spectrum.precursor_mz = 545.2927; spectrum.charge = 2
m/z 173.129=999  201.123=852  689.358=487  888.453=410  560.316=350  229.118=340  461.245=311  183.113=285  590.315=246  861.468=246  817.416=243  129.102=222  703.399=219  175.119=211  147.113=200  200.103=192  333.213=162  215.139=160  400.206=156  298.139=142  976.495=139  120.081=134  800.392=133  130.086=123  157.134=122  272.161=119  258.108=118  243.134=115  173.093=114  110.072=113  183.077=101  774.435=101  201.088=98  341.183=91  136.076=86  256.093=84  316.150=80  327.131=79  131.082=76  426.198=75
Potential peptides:
1. LDSAIEQSVK, near certain, 99%
Share of listed intensity explained: 37% | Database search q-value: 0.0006 | Observed mass: 1088.571 Da
Assigned peaks: {"201.123": "a2", "229.118": "b2", "590.315": "y5", "861.468": "y8", "129.102": "y1-H2O", "703.399": "y6", "147.113": "y1", "333.213": "y3", "298.139": "b3-H2O", "976.495": "y9", "130.086": "y1-NH3", "272.161": "internal SAI", "774.435": "y7", "316.150": "b3"}

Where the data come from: The study's record names Spodoptera frugiperda and Trichoplusia ni. Experimental condition: strain: Sf21; material: cells; extract: tryptic peptides, high pH reversed-phase prefractionated; method: MaxQuant Andromeda peak list, HCD FTMS. Digestion was done with trypsin. Note that fragments of known charge are reported as if singly charged.